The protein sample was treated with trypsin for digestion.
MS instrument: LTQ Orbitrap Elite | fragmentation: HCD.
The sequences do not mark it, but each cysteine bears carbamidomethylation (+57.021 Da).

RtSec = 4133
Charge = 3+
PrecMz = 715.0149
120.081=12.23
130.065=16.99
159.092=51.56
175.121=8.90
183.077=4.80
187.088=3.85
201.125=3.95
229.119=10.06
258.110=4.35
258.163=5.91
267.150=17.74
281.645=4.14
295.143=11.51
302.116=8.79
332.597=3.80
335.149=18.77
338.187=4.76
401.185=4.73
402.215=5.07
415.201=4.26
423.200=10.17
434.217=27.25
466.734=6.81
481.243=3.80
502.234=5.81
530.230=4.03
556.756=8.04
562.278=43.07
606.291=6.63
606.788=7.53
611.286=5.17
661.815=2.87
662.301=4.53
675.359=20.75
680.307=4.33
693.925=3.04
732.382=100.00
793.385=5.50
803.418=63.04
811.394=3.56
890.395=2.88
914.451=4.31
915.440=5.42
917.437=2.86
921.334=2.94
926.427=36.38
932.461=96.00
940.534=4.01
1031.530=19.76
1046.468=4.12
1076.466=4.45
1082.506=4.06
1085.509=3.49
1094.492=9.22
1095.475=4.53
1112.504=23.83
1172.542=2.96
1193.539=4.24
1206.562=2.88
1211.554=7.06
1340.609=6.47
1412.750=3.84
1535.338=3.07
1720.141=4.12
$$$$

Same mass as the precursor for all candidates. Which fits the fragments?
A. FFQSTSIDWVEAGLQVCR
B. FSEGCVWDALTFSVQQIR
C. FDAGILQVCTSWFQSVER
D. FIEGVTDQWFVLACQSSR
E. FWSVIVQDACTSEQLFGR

Option A. In terms of matched b and y ions, the counts are 21 for A, 2 for B, 1 for C, 1 for D and 2 for E.

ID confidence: 0.99
Ions assigned:
- 175.121: y1
- 335.149: y2
- 434.217: y3
- 562.278: y4
- 281.645: y4^2+
- 675.359: y5
- 338.187: y5^2+
- 732.382: y6
- 803.418: y7
- 402.215: y7^2+
- 932.461: y8
- 466.734: y8^2+
- 1031.530: y9
- 295.143: b2
- 423.200: b3
- 611.286: b5
- 811.394: b7
- 926.427: b8
- 1112.504: b9
- 1211.554: b10
- 1340.609: b11
- 914.451: y8-18
- 915.440: y8-17
- 680.307: b6-18
- 793.385: b7-18
- 1094.492: b9-18
- 1095.475: b9-17
- 267.150: a2
- 201.125: internal-SI
- 229.119: internal-ID
- 258.110: internal-EAG
- 401.185: internal-DWV
- 120.081: imm F
- 159.092: imm W